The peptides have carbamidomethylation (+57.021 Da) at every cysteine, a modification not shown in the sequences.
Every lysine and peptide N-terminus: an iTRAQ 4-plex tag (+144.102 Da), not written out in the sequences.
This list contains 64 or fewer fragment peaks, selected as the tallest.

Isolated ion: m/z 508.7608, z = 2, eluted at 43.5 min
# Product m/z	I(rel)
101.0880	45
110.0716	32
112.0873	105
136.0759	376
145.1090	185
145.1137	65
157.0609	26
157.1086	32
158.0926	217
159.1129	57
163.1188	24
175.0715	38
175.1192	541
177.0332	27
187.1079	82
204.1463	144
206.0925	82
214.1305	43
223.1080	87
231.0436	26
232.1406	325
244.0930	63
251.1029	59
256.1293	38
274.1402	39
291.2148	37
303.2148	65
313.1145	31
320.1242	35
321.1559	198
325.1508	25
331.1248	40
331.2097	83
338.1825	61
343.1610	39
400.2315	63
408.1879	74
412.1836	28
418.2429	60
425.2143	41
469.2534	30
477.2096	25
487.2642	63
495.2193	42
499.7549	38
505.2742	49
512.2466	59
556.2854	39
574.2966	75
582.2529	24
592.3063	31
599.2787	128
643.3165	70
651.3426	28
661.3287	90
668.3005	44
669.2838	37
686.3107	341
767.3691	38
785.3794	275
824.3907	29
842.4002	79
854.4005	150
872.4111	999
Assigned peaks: {"175.1192": "y1", "136.0759": "immonium Y", "686.3107": "y6", "232.1406": "b1", "785.3794": "y7", "158.0926": "y1-NH3", "321.1559": "y2-NH3", "145.1090": "intact tag", "204.1463": "a1", "599.2787": "y5", "112.0873": "immonium R-NH3", "661.3287": "b6-H2O", "223.1080": "SY-CO internal", "331.2097": "b2", "187.1079": "VS internal", "842.4002": "b7", "574.2966": "b5-H2O", "408.1879": "y3-NH3", "303.2148": "a2", "400.2315": "b3-H2O", "487.2642": "b4-H2O", "338.1825": "y2", "418.2429": "b3", "512.2466": "y4", "251.1029": "SY internal", "159.1129": "VS-CO internal", "505.2742": "b4", "668.3005": "y6-H2O", "495.2193": "y4-NH3", "425.2143": "y3", "274.1402": "VSS internal", "767.3691": "y7-H2O", "499.7549": "precursor-H2O^2", "175.0715": "SS internal", "256.1293": "VSS-H2O internal", "669.2838": "y6-NH3", "157.1086": "y1-H2O", "592.3063": "b5", "824.3907": "b7-H2O", "157.0609": "SS-H2O internal", "582.2529": "y5-NH3"}
Potential peptides:
#1 SVSSSSYR	near certain, 99%
Modified residues: only the fixed ones; Calculated mass: 1015.5056 Da; Share of listed intensity explained: 69%; Bonds covered: 7 of 7; Protein match: Vimentin (Vim, P20152); Taxon: Mus musculus; Observed mass: 1015.507 Da

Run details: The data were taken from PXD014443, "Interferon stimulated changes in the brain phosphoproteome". Organism(s): Mus musculus. Experimental condition: material: primary astrocytes; extract: singly phosphorylated peptides; fraction: 2. The proteins had been digested by trypsin. MS used: Q Exactive.